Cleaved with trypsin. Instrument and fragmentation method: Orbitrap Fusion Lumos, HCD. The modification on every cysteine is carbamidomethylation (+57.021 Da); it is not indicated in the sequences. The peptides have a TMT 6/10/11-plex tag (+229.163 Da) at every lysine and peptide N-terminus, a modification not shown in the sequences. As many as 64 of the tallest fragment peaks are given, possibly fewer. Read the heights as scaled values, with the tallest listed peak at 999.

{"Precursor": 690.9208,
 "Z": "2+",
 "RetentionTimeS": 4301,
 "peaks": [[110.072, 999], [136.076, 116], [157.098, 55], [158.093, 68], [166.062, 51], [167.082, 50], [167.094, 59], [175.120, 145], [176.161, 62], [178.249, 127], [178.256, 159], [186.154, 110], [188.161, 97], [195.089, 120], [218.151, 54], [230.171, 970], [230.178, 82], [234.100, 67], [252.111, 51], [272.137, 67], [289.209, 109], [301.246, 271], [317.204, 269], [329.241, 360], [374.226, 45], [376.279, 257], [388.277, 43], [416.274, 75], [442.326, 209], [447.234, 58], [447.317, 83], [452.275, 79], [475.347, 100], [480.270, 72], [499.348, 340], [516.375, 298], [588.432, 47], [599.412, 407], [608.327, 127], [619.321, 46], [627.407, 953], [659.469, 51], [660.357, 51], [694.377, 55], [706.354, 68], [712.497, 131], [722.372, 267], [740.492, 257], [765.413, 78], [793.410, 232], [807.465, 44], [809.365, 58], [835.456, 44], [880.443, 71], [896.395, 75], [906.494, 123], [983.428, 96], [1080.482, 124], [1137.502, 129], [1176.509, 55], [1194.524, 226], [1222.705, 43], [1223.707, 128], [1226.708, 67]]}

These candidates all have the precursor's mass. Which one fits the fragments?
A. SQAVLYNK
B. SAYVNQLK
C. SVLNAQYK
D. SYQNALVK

(D)

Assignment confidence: confident, 99%
Peak annotations:
230.17 → cleaved tag
317.20 → b1
722.37 → b4
376.28 → y1
793.41 → b5
608.33 → b3
906.49 → b6
136.08 → Imm-Y
289.21 → a1
475.35 → y2
452.28 → a2
765.41 → a5
480.27 → b2
694.38 → a4
659.47 → y4
588.43 → y3